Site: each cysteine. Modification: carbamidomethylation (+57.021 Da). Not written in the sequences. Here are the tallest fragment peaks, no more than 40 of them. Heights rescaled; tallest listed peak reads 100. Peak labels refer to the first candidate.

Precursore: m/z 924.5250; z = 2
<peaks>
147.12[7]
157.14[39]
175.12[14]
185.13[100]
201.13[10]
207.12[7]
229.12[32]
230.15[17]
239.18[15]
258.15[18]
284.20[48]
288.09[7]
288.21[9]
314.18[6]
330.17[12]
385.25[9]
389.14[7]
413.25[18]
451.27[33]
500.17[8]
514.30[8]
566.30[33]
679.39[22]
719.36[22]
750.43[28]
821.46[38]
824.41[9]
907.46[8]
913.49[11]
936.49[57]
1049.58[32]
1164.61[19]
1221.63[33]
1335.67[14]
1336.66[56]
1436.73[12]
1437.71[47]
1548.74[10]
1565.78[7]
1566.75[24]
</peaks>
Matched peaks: -
Putative peptide: unidentified
Observed mass: 1847.035 Da

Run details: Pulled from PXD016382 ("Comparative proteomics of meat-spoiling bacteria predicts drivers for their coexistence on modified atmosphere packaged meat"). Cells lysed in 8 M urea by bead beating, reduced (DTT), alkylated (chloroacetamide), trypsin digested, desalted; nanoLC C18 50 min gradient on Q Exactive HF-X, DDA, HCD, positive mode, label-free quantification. Recorded for this sample: material: bacterial cells; medium: meat simulation medium; time: exponential growth phase. The proteins were cleaved with trypsin. Spectra were recorded on Q Exactive HF-X using HCD fragmentation.